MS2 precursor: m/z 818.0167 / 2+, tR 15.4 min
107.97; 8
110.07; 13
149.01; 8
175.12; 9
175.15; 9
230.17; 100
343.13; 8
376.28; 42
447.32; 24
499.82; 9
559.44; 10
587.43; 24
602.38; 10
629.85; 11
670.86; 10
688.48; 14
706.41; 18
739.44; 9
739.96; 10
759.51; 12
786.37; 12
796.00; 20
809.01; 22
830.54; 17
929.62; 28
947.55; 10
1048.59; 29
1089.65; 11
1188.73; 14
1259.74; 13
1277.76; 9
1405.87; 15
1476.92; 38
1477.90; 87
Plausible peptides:
  [+229.1629]-K[+229.1629]TAAVC[+57.0215]VAK[+229.1629] | 99%
Mods: a TMT 6/10/11-plex tag on the N-terminus, a TMT 6/10/11-plex tag on K1, carbamidomethylation on C6 and a TMT 6/10/11-plex tag on K9; Calculated monoisotopic mass: 1634.0158 Da; Precursor error: +1.9 ppm; Intensity explained: 57%; Bond coverage: 8 of 8; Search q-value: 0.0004; Order taken from the database: none
Annotation:
107.97; 8 unassigned
110.07; 13 unassigned
149.01; 8 unassigned
175.12; 9 unassigned
175.15; 9 unassigned
230.17; 100 tag ion
343.13; 8 unassigned
376.28; 42 y1
447.32; 24 y2
499.82; 9 unassigned
559.44; 10 a1
587.43; 24 b1
602.38; 10 unassigned
629.85; 11 unassigned
670.86; 10 unassigned
688.48; 14 b2
706.41; 18 y4
739.44; 9 unassigned
739.96; 10 unassigned
759.51; 12 b3
786.37; 12 unassigned
796.00; 20 unassigned
809.01; 22 parent-H2O++
830.54; 17 b4
929.62; 28 b5
947.55; 10 y7
1048.59; 29 y8
1089.65; 11 b6
1188.73; 14 b7
1259.74; 13 b8
1277.76; 9 unassigned
1405.87; 15 unassigned
1476.92; 38 unassigned
1477.90; 87 unassigned

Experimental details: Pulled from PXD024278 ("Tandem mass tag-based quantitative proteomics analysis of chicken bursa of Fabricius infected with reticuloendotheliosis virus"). Sample source (organism): Gallus gallus. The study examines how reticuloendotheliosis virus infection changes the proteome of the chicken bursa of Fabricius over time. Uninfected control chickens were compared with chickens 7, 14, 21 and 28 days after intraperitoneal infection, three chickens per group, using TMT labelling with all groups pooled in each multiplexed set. Bursa ground in liquid nitrogen, TCA/acetone precipitation, SDS lysis, trypsin digestion, TMT labelling and pooling, high-pH reversed-phase fractionation into 6 fractions; nanoLC (EASY-nLC 1000) Q Exactive Plus DDA. Sample conditions: strain: specific-pathogen-free chicken; material: bursa of Fabricius; fraction: 5. Digestion of the proteins employed trypsin. How were the spectra acquired? On Q Exactive Plus, using HCD.